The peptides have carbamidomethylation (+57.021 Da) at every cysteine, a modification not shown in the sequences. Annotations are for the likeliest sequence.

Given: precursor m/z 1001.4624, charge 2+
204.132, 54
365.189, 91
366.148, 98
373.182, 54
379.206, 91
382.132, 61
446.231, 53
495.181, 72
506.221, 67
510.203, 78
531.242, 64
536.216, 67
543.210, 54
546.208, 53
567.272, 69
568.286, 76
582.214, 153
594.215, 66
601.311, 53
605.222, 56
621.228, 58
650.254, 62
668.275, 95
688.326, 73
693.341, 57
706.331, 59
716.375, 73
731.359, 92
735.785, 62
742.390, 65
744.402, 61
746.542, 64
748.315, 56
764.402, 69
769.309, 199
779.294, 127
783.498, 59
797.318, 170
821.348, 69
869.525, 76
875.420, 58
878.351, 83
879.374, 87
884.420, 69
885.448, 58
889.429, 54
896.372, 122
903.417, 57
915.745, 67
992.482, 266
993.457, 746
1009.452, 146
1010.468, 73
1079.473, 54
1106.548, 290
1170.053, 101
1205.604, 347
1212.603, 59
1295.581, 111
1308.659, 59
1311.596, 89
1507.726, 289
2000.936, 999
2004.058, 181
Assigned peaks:
| m/z | ion |
|---|---|
| 204.132 | y2 +GK |
| 993.457 | y9 |
| 1106.548 | y10 +L |
| 1205.604 | y11 +V |
| 1507.726 | y15 |
| 884.420 | y17++ +ME |
| 366.148 | b3 +SFM |
| 495.181 | b4 +E |
| 582.214 | b5 +S |
| 797.318 | b8 +GGT |
| 896.372 | b9 +V |
| 1009.452 | b10 +L |
| 1311.596 | b13 +STN |
| 875.420 | y17-H2O++ |
| 621.228 | b6-H2O |
| 779.294 | b8-H2O |
| 878.351 | b9-H2O |
| 769.309 | a8 |
Proposed peptide: SFMESGGTVLSTNWSDVGK
Confidence: 99%
Modified residues: none
Intensity explained: 42%
Protein match: Protein SGT1 homolog (SUGT1, Q2KIK0)
Location: 304-322
Taxon: Bos taurus

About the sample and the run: The sample material stems from Bos taurus. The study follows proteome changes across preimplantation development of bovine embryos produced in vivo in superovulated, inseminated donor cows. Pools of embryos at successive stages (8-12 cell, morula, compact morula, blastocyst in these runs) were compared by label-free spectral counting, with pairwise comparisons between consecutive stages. The digest was prepared with trypsin. Acquisition instrument: timsTOF Pro.